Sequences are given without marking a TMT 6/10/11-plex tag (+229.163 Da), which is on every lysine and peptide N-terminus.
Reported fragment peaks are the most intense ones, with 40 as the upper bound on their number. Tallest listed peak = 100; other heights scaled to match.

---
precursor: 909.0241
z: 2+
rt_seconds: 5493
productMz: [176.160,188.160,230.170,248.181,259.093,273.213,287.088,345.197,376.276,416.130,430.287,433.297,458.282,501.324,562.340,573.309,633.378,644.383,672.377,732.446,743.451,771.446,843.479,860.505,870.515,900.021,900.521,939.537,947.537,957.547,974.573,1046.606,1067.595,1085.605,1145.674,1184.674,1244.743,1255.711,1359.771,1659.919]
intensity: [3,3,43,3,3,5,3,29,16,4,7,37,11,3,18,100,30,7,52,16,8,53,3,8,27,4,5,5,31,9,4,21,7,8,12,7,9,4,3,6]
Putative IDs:
- DLDVVVSQVAEGK | 99%
Modified residues: only the fixed ones | Theoretical neutral mass: 1816.0348 Da | Matched intensity: 94% | Bond coverage: 12 of 12 | Order not fixed by the main ion series: none
Ions assigned:
- 230.17: cleaved tag
- 345.20: b1
- 376.28: y1
- 430.29: a2
- 433.30: y2
- 458.28: b2
- 562.34: y3
- 573.31: b3
- 633.38: y4
- 644.38: a4
- 672.38: b4
- 732.45: y5
- 743.45: a5
- 771.45: b5
- 843.48: y6-NH3
- 860.51: y6
- 870.52: b6
- 900.02: precursor-H2O 2+
- 900.52: precursor-NH3 2+
- 939.54: b7-H2O
- 947.54: y7
- 957.55: b7
- 1046.61: y8
- 1067.60: b8-H2O
- 1085.61: b8
- 1145.67: y9
- 1184.67: b9
- 1244.74: y10
- 1255.71: b10
- 1359.77: y11

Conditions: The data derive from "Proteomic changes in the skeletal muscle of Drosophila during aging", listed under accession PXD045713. The biological material was derived from Drosophila melanogaster. Sample conditions: run type: fraction series; strain: w1118; material: thorax (skeletal muscle), male; mixed conditions: age 1 week and 8 weeks; fraction: 15. Digestion: trypsin. The fragmentation method was HCD, and the measurements were made on Orbitrap Fusion.